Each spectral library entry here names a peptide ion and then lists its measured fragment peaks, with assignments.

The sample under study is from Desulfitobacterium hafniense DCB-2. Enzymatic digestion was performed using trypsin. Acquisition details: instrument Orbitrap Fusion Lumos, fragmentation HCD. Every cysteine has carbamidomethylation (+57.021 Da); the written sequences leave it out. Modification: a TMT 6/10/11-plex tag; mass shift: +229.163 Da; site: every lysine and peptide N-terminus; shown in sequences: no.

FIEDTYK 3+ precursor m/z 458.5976
102.055,93 [imm. E] 119.050,32 136.076,556 [imm. Y] 143.118,32 159.092,33 171.077,33 173.150,24 176.160,28 178.254,87 188.160,25
189.088,20 202.087,32 213.088,22 227.067,31 230.171,482 [intact tag] 230.177,27 231.668,39 237.124,44 247.198,51 248.182,20
270.174,27 [y2(2+)] 315.261,20 331.219,33 331.256,28 343.256,39 345.199,23 349.245,112 [a1] 358.231,80 359.214,125 359.251,26 [y1-17]
376.277,1000 [y1] 377.240,391 [b1] 394.267,32 420.246,20 428.273,19 430.288,41 430.308,22 442.325,22 462.330,76 [a2] 471.315,52
489.362,28 490.325,299 [b2] 535.274,144 539.342,358 [y2] 542.355,19 546.384,84 591.373,50 [a3] 619.368,200 [b3] 636.395,19 640.390,39 [y3]
647.350,25 648.351,26 662.411,37 670.344,24 686.407,46 698.338,29 734.395,375 [b4] 737.406,21 [y4-18] 755.417,22 [y4] 807.449,31 [a5]
817.433,43 [b5-18] 827.380,20 835.442,32 [b5] 885.405,22
Est. probability: 99%

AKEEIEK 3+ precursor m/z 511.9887
158.137,20 159.134,17 173.150,22 176.160,29 186.154,16 188.160,32 230.171,284 [intact tag] 230.178,19 273.213,29 [a1] 301.209,46 [b1]
315.740,21 376.278,100 [y1] 380.262,30 394.260,49 [b3(2+)] 444.784,59 458.781,131 [b4(2+)] 501.327,30 505.321,109 [y2] 515.324,26 [b5(2+)] 538.340,21
579.845,66 [b6(2+)] 588.850,63 589.352,66 617.380,43 [y6(2+)] 618.406,74 [y3] 629.387,17 630.385,20 652.899,86 653.400,108 674.404,18
679.907,67 680.407,93 681.912,26 688.379,29 688.418,374 688.878,56 688.918,1000 689.878,83 690.379,130 703.415,17
747.448,52 [y4] 758.430,28 759.428,37 871.515,17 872.513,25 876.492,51 [y5] 916.556,33 [b4] 1000.557,19 1001.556,35 1004.566,16
1019.567,23 1076.626,26 1146.664,24 1147.664,39 1158.684,18 [b6] 1200.679,27 1201.677,46 1217.701,141 1218.704,142 1219.696,159
1223.633,27 1223.720,35 1224.629,30 1225.714,70
Est. probability: 99%

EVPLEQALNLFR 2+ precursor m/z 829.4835
120.081,37 [imm. F] 133.407,26 158.093,41 [y1-17] 175.119,162 [y1] 176.160,26 178.249,31 178.256,34 183.150,63 [internal PL-28] 188.160,34 211.145,49 [internal PL]
228.135,39 [internal LN] 230.171,294 [intact tag] 240.099,38 [internal EQ-18] 258.109,43 [internal EQ] 278.171,33 299.173,34 [internal ALN] 305.162,72 [y2-17] 311.136,27 322.188,40 [y2] 331.219,316 [a1]
340.188,109 [internal PLE] 359.214,886 [b1] 399.235,48 418.247,28 [y3-17] 430.288,222 [a2] 435.273,33 [y3] 458.283,434 [b2] 463.265,47 468.247,100 [internal PLEQ] 498.784,46
511.290,27 532.290,63 [y4-17] 539.284,92 [internal PLEQA] 549.316,53 [y4] 555.335,39 [b3] 624.374,29 640.424,29 [a4] 652.369,44 [internal PLEQAL] 662.400,30 [y5] 668.421,169 [b4]
733.438,60 [y6] 766.412,31 769.469,27 [a5] 797.464,176 [b5] 844.471,32 [y7-17] 861.497,193 [y7] 879.497,34 925.523,127 [b6] 990.539,94 [y8] 996.560,147 [b7]
1103.625,97 [y9] 1109.644,65 [b8] 1182.667,35 [y10-18] 1183.651,62 [y10-17] 1200.677,1000 [y10] 1223.687,62 [b9] 1299.745,262 [y11] 1428.788,87 1482.800,52 1485.806,38
1499.825,249 1500.825,281 1502.836,143 1503.833,157
Est. probability: 99%

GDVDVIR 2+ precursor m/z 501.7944
112.087,16 [imm. R-17] 115.087,16 116.071,27 136.076,30 156.114,35 157.109,11 [y1-18] 158.093,63 [y1-17] 171.077,12 175.120,396 [y1] 178.254,12
181.062,14 182.046,14 185.166,43 [internal VI-28] 187.109,16 [internal DV-28] 188.161,13 199.072,18 213.161,25 [internal VI] 215.104,30 [internal DV] 230.171,92 [intact tag] 259.198,13 [a1]
263.071,40 271.178,79 [y2-17] 287.193,49 [b1] 288.205,36 [y2] 290.670,26 299.183,21 304.220,16 314.173,15 [internal VDV] 330.131,15 [internal DVD] 330.236,24
370.247,21 [y3-17] 387.153,11 387.258,17 387.273,363 [y3] 388.260,18 402.221,183 [b2] 415.253,79 458.190,11 473.295,22 [a3] 485.277,74 [y4-17]
518.317,18 528.293,19 529.296,296 544.333,39 559.296,20 601.370,184 [y5] 614.386,68 616.317,1000 [b4] 630.334,13 642.381,82
687.391,63 [a5] 701.370,12 715.386,286 [b5] 741.450,11 773.419,49 800.475,20 [a6] 827.430,36 828.471,38 [b6] 830.440,25 844.456,173
845.456,197 847.466,109 848.464,128 856.477,43
Est. probability: 95%

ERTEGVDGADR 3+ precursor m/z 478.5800
102.055,86 [imm. E] 112.087,109 [imm. R-17] 115.087,73 116.071,145 157.098,40 [internal GV] 158.057,60 158.093,198 [y1-17] 158.118,101 175.120,1000 [y1] 178.252,236
187.072,48 [internal EG] 187.145,204 188.129,56 219.135,48 230.171,72 [intact tag] 244.094,72 [internal DGA] 255.110,52 258.162,100 [b2(2+)] 265.164,84 273.120,160 [y2-17]
290.147,65 [y2] 294.688,83 359.121,46 [internal DGAD] 359.211,206 [b1] 373.207,108 [b4(2+)] 376.241,45 383.169,42 401.179,41 [y4-17] 401.719,80 [b5(2+)] 418.185,41
418.206,790 [y4] 437.255,138 451.252,44 [b6(2+)] 459.766,72 463.904,71 472.575,65 [parent-18(3+)] 472.773,77 498.289,148 [b2-17] 508.766,533 [b7(2+)] 516.206,88 [y5-17]
533.233,491 [y5] 537.277,323 [b8(2+)] 538.262,43 [y10(2+)] 558.798,119 571.343,63 572.795,123 [b9(2+)] 581.327,56 599.337,232 [b3-17] 629.789,85 630.308,272 [b10(2+)]
632.301,71 [y6] 638.301,66 638.802,207 689.323,244 [y7] 728.379,118 [b4-17] 785.400,283 [b5-17] 800.356,52 [y8-18] 818.366,64 [y8] 858.396,41 859.395,83
862.405,43 919.413,104 [y9] 1073.547,42 [b8] 1102.480,60
Est. probability: 99%

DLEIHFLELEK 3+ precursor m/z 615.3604
102.055,28 [imm. E] 110.072,937 [imm. H] 110.074,23 120.081,166 [imm. F] 136.076,34 166.061,38 176.160,27 178.248,23 178.255,108 188.160,22
199.051,26 215.140,38 [internal LE-28] 230.171,359 [intact tag] 233.165,68 [internal FL-28] 243.134,38 [internal LE] 251.151,31 [internal IH] 257.140,42 [internal HF-28] 261.160,38 [internal FL] 272.173,21 273.213,22
285.135,46 [internal HF] 315.260,55 343.255,88 345.198,114 [b1] 376.277,383 [y1] 398.219,27 [internal IHF] 405.241,84 419.238,419 [b5(2+)] 430.288,58 [a2] 442.325,29
447.314,45 456.340,26 457.343,44 458.283,130 [b2] 477.325,48 478.774,27 487.309,58 [y2-18] 492.773,78 [b6(2+)] 499.345,38 501.325,22
505.320,226 [y2] 513.362,31 514.365,213 529.320,23 549.816,26 559.330,121 [a3] 576.395,25 587.326,1000 [b3] 594.384,32 598.415,23
618.405,269 [y3] 630.368,29 631.371,37 659.395,28 660.397,36 672.415,142 [a4] 700.410,894 [b4] 729.436,70 [y4-18] 746.499,23 747.447,278 [y4]
809.474,33 [a5] 837.469,102 [b5] 860.531,233 [y5] 1007.600,130 [y6]
Est. probability: 99%